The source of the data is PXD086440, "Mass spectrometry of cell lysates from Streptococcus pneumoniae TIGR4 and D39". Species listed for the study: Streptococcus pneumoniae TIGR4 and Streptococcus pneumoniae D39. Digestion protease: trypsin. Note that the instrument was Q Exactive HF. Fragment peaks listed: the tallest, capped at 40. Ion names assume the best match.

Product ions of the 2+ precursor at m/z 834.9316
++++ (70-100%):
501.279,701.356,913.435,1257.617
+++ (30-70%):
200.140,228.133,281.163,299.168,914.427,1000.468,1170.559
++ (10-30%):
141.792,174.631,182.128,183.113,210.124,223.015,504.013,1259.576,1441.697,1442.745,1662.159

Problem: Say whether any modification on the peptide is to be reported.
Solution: Negative.

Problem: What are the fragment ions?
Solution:
y5	501.279
y7 +AE	701.356
y9 +PD	913.435
y10 +S	1000.468
y12 +GL	1170.559
y13 +S	1257.617
b2 +QV	228.133
b3 +A	299.168
b2-H2O	210.124
b3-H2O	281.163
a2	200.140

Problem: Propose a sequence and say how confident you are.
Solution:
  QVAISGLSPDAEPSAAR, probability 0.99

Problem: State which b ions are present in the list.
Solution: b2 and b3.

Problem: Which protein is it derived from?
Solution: Zinc-binding lipoprotein AdcA (adcA, O05703, Streptococcus pneumoniae), residues 218 to 234.

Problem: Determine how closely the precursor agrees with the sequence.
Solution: A theoretical m/z of 834.9312 puts the error at +0.5 ppm.

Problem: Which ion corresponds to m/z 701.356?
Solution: The peak at m/z 701.356 is assigned to y7, which represents the last 7 residues (AEPSAAR), charge 1+.